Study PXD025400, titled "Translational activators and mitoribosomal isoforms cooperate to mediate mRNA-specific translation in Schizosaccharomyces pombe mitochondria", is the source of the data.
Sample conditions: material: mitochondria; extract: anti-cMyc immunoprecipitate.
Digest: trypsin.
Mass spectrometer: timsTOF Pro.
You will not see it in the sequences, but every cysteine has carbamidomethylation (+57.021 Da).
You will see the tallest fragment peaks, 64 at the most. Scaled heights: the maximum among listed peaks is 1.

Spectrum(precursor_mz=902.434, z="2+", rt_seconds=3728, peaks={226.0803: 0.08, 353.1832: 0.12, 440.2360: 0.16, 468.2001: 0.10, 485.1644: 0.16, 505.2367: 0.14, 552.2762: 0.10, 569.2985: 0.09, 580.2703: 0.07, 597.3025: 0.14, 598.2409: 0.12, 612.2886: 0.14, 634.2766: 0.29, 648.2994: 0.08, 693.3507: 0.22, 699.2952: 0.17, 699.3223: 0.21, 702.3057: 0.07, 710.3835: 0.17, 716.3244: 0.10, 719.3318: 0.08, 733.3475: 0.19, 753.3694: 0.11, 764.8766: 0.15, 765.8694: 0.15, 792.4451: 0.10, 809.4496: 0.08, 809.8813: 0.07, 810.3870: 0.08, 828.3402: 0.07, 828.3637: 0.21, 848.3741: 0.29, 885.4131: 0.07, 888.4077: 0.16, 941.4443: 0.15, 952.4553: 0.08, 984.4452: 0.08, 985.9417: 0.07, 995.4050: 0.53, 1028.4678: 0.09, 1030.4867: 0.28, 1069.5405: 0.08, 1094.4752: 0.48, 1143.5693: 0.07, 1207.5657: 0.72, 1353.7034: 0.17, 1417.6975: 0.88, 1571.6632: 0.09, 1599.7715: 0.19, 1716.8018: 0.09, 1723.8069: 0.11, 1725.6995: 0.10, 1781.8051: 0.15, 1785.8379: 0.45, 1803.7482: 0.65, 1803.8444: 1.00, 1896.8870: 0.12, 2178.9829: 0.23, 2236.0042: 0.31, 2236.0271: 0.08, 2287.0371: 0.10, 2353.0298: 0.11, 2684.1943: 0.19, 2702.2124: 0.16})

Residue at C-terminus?
Arginine, written R.

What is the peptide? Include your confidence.
ANNSPILVM[Oxidation]DVEGTDGR
Assignment confidence: 0.99

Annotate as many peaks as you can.
y5	505.2367
b6-NH3	580.2703
b6	597.3025
y6	634.2766
b7-NH3	693.3507
b7	710.3835
y7-NH3	716.3244
y7	733.3475
b8	809.4496
y15++	809.8813
y15++ isotope	810.3870
y8	848.3741
y9	995.4050
y10	1094.4752
y11-CH4SO	1143.5693
y11	1207.5657
y13-CH4SO	1353.7034
y13	1417.6975
parent	1803.8444

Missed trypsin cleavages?
None were missed.

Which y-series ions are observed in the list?
y5, y6, y7, y8, y9, y10, y11, y13 and y15.

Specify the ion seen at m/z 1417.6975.
At m/z 1417.6975 the ion is y13, which denotes the last 13 residues (PILVMDVEGTDGR), charge 1+.